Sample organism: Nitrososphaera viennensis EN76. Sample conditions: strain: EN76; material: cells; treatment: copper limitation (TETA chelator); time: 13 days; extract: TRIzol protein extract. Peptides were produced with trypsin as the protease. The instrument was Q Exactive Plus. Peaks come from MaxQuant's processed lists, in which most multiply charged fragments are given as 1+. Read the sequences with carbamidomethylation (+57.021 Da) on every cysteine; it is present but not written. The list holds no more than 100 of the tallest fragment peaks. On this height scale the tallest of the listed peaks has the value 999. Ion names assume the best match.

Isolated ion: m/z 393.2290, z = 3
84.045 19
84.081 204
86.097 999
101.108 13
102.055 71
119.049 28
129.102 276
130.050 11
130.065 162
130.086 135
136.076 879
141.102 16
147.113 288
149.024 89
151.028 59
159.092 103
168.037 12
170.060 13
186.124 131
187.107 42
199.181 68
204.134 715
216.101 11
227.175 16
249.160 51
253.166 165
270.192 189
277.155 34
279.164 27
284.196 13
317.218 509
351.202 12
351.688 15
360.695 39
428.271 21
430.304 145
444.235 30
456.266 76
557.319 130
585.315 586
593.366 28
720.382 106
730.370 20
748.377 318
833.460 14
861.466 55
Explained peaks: 147.113: y1 +K, 204.134: y2 +G, 317.218: y3 +L, 430.304: y4 +L, 593.366: y5 +Y, 270.192: b2 +LR, 585.315: b4 +WE, 748.377: b5 +Y, 861.466: b6 +L, 129.102: y1-H2O, 130.086: y1-NH3, 186.124: y2-H2O, 187.107: y2-NH3, 253.166: b2-NH3, 730.370: b5-H2O, 557.319: a4, 720.382: a5, 199.181: internal LL-CO, 227.175: internal LL, 249.160: internal YL-CO, 277.155: internal YL, 284.196: internal LLG, 84.045: Imm-E-H2O, 84.081: Imm-K-NH3, 86.097: Imm-L/I, 101.108: Imm-K, 102.055: Imm-E, 136.076: Imm-Y, 159.092: Imm-W
Putative IDs:
- LRWEYLLGK	confident
Modified residues: none
Chemical formula: C57H88N14O13
Mass error: -0.3 ppm
Explained intensity: 91%
Backbone bonds with an ion: 6 of 8
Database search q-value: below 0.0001
Residues the ladder does not order: L1-R2, W3-E4